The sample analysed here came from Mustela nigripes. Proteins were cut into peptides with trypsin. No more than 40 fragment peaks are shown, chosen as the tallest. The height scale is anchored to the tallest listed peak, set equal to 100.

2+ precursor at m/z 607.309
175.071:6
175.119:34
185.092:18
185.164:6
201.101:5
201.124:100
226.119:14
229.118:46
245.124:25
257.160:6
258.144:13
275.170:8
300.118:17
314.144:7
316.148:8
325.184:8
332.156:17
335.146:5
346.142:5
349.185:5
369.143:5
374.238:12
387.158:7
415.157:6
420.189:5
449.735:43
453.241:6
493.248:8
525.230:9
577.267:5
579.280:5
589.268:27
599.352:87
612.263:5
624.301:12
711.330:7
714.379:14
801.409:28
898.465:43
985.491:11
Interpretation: DLSPSDPQVQK (99%)
Modified residues: none
Chemical formula: C51H84N14O20
Monoisotopic mass: 1212.5986 Da
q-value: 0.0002
Neutral mass: 1212.603 Da
Ion assignments: 185.092 -> internal SP, 201.124 -> a2, 226.119 -> internal PQ, 229.118 -> b2, 257.160 -> y2-H2O, 258.144 -> y2-NH3, 275.170 -> y2, 300.118 -> internal PSD, 316.148 -> b3, 325.184 -> internal PQV, 349.185 -> y6-NH3²⁺, 374.238 -> y3, 449.735 -> y8²⁺, 453.241 -> internal PQVQ, 493.248 -> y9²⁺, 525.230 -> internal PSDPQ, 599.352 -> y5, 624.301 -> internal PSDPQV, 714.379 -> y6, 801.409 -> y7, 898.465 -> y8, 985.491 -> y9